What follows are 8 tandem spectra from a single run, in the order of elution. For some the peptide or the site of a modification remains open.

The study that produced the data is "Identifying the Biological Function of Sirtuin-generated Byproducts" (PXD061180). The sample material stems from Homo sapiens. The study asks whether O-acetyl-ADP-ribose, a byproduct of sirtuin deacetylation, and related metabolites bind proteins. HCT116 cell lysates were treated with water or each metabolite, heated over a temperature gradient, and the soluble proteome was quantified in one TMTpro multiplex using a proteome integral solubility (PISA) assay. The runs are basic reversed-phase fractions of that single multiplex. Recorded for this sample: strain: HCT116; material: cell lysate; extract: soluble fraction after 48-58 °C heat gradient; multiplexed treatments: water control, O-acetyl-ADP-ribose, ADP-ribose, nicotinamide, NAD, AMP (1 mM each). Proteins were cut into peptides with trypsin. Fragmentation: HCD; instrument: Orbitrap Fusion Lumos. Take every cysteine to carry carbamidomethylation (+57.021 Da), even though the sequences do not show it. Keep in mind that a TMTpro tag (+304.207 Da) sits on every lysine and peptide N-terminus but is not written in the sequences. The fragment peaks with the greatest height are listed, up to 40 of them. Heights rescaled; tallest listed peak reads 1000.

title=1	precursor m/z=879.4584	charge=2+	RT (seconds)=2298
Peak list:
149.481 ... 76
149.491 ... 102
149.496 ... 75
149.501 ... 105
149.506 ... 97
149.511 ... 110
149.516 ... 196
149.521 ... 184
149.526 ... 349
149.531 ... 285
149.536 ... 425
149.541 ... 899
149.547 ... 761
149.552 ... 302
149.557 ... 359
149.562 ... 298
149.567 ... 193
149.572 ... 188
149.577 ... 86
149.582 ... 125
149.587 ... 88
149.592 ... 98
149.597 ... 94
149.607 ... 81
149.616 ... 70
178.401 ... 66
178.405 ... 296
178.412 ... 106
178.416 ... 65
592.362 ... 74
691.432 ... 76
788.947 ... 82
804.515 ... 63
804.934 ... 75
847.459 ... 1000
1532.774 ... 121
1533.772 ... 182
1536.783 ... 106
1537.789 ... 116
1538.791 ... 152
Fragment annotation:
592.362 b(3) +TSV
691.432 b(4) +V
804.515 b(5) +L
847.459 p-CH4SO++
Best match: TSVVLLTEM(+15.99)CER
Conf.: weak, 45%
Other candidates: another sequence or form [weak, 55%]

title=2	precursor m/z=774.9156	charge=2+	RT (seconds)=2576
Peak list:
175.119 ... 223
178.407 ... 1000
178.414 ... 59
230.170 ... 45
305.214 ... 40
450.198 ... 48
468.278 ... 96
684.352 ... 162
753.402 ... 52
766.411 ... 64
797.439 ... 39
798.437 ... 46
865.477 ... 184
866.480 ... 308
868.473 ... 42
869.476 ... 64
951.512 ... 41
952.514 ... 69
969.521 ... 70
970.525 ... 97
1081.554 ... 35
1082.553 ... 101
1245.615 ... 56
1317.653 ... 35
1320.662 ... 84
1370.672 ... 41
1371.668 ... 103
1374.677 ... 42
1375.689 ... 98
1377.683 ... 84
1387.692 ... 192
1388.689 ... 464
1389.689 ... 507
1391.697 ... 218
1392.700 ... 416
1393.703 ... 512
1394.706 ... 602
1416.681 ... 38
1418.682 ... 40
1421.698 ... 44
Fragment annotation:
175.119 y(1) +R
865.477 y(7)
1081.554 y(9) +TD
468.278 b(1) +Y
684.352 b(3) +TD
797.439 b(4) +L
868.473 b(5) +A
969.521 b(6) +T
450.198 y(3)-NH3
951.512 b(6)-H2O
305.214 cleaved tag
Best match: YTDLATIYER
Conf.: very strong, 99%
Other candidates: -

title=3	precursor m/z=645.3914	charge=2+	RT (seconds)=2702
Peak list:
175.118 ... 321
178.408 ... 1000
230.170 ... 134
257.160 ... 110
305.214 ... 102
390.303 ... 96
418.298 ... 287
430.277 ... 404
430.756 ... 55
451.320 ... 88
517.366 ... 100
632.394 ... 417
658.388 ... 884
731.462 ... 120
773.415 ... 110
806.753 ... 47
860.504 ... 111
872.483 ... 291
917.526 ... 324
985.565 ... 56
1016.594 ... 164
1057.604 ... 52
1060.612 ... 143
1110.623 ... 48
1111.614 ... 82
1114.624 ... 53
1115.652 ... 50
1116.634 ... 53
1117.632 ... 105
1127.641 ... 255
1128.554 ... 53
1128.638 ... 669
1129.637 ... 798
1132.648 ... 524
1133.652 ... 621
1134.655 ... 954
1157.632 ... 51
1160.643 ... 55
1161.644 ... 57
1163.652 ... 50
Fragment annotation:
175.118 y(1) +R
430.277 y(4) +GVV
658.388 y(6) +VE
773.415 y(7) +D
872.483 y(8) +V
418.298 b(1) +I
517.366 b(2) +V
632.394 b(3) +D
731.462 b(4) +V
860.504 b(5) +E
917.526 b(6) +G
1016.594 b(7) +V
1115.652 b(8) +V
257.160 y(2)-NH3
390.303 a(1)
305.214 cleaved tag
Best match: IVDVEGVVR
Conf.: very strong, 99%
Other candidates: -

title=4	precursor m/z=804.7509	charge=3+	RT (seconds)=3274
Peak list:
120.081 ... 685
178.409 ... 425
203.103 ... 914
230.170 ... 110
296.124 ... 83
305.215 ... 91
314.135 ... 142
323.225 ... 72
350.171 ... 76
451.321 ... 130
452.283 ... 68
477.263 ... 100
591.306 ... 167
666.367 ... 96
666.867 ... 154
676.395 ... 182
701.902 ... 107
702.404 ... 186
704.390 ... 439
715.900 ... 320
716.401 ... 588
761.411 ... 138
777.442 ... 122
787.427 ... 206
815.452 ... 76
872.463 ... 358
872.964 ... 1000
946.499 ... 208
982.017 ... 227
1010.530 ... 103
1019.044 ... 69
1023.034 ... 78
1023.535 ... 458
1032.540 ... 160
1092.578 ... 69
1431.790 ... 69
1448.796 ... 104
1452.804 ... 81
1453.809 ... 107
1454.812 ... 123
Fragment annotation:
203.103 y(2) +PS
350.171 y(3) +F
666.367 b(10)++
715.900 b(11)++ +V
872.463 b(14)++ +PTD
1023.034 b(17)-H2O++
1023.535 b(17)-NH3++
296.124 int PTD-H2O
314.135 int PTD
120.081 immonium F
305.215 cleaved tag
666.867 b(10)++ isotope
Best match: ETVSQRPGATVPTDFATFPS
Conf.: moderate, 80%
Other candidates: another sequence or form [very weak, 20%]

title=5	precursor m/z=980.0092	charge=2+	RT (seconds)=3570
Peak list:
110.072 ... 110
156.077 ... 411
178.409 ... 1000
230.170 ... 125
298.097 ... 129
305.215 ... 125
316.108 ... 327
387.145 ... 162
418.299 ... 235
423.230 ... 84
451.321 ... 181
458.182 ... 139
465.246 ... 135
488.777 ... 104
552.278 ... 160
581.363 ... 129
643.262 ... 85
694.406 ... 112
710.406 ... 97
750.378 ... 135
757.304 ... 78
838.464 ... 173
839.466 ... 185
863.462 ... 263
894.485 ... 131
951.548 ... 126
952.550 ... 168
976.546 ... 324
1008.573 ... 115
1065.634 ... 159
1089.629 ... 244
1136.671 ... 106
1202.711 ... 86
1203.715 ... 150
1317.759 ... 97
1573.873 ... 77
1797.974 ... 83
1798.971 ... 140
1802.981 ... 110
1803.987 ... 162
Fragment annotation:
156.077 y(1) +H
316.108 y(2) +C
387.145 y(3) +A
458.182 y(4) +A
643.262 y(6) +GQ
757.304 y(7) +N
465.246 b(1) +C
552.278 b(2) +S
750.378 b(4) +PT
863.462 b(5) +L
976.546 b(6) +L
1089.629 b(7) +L
1202.711 b(8) +L
298.097 y(2)-H2O
110.072 immonium H
305.215 cleaved tag
Best match: CSPTLLLLNGQAACH
Conf.: very strong, 99%
Other candidates: -

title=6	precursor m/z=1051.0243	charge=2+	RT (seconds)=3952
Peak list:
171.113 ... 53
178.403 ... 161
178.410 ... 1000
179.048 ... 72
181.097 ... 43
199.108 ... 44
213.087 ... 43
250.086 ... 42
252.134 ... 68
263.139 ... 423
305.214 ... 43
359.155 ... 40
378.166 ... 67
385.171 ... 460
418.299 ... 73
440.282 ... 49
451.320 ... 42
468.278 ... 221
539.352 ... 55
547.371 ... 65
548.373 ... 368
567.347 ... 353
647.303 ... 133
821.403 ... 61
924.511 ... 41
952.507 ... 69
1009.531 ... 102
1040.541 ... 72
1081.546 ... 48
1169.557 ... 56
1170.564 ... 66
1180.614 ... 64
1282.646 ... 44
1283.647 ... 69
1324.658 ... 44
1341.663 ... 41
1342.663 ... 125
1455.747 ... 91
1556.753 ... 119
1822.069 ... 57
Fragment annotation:
263.139 y(2) +PF
378.166 y(3) +D
647.303 y(6) +PTA
468.278 b(1) +Y
567.347 b(2) +V
952.507 b(7)
1341.663 b(11)
440.282 a(1)
539.352 a(2)
924.511 a(7)
385.171 int PTAD
305.214 cleaved tag
Best match: YVPGSSGSSNTLPTADPF
Conf.: strong, 90%
Other candidates: -

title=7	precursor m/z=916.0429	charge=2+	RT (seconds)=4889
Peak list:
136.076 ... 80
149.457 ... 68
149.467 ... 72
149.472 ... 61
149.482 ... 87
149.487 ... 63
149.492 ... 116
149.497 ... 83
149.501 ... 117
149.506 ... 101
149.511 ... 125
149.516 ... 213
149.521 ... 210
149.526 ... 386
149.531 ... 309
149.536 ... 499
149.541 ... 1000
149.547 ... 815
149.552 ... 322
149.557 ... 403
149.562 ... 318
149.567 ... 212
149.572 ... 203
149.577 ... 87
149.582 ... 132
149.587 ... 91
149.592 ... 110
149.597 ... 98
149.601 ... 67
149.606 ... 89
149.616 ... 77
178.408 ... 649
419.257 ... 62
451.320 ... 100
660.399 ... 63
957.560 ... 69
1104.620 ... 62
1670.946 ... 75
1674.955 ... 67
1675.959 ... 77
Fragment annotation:
451.320 y(1) +K
957.560 y(5)
419.257 b(1) +N
660.399 b(3) +LQ
1104.620 b(7)
136.076 immonium Y
Best match: NLQTLTEYLK
Conf.: moderate, 65%
Other candidates: another sequence or form [very weak, 35%]

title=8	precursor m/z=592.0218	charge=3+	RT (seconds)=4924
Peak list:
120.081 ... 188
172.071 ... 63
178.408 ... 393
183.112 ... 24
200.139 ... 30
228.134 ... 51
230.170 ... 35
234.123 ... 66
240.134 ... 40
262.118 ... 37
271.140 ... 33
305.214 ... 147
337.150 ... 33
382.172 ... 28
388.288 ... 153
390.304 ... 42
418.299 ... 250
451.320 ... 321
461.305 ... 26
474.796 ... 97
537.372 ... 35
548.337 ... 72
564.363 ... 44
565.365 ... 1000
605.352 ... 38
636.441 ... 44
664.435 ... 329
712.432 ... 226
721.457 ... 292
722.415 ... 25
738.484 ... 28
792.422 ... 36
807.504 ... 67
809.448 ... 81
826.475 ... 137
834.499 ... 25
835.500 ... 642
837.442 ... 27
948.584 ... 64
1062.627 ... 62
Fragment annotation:
451.320 y(1) +K
712.432 y(3) +FN
826.475 y(4) +N
605.352 y(8)++
418.299 b(1) +L
565.365 b(2) +F
664.435 b(3) +V
721.457 b(4) +G
835.500 b(5) +N
948.584 b(6) +L
1062.627 b(7) +N
548.337 y(2)-NH3
809.448 y(4)-NH3
390.304 a(1)
537.372 a(2)
636.441 a(3)
807.504 a(5)
172.071 int GN
200.139 int NL-CO
228.134 int NL
234.123 int NF-CO
262.118 int NF
271.140 int VGN
120.081 immonium F
305.214 cleaved tag
Best match: LFVGNLNFNK
Conf.: very strong, 99%
Other candidates: -